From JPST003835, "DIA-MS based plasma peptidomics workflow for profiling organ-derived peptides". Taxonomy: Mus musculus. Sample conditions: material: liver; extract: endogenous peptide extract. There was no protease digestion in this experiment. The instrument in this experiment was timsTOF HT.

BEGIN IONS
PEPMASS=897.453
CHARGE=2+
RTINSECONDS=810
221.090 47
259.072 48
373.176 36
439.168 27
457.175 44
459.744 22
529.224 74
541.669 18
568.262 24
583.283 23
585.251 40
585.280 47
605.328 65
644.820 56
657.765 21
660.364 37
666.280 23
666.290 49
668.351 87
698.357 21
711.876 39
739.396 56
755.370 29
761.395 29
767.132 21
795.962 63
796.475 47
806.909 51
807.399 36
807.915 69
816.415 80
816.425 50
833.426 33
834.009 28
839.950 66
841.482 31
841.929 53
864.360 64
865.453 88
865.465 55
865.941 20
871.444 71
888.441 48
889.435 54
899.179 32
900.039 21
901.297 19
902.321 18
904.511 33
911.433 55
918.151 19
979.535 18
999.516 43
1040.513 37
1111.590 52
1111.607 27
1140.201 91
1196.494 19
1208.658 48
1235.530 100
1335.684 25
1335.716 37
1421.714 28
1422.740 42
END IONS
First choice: (+42.01)-ATSASSHLNKGIKQM(+15.99)Y
Chance of being right: 90%
Modified residues: acetylation on the N-terminus and oxidation on M15
Theoretical neutral mass: 1792.8778 Da
Cleavages seen: 7 of 15
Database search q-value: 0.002
Source protein: Glutamine synthetase (Glul, P15105)
Protein positions: 2-17
Species: Mus musculus
Labelled peaks: b4 at 373.176, y3-H2O at 439.168, y3 at 457.175, b6-H2O at 529.224, y4 at 585.280, b13-H2O++ at 660.364, b7-H2O at 666.280, y5 at 698.357, y6 at 755.370, b15++ at 806.909, p-CH4SO++ at 865.453, p-H2O++ at 888.441, b9 at 911.433, y12 at 1421.714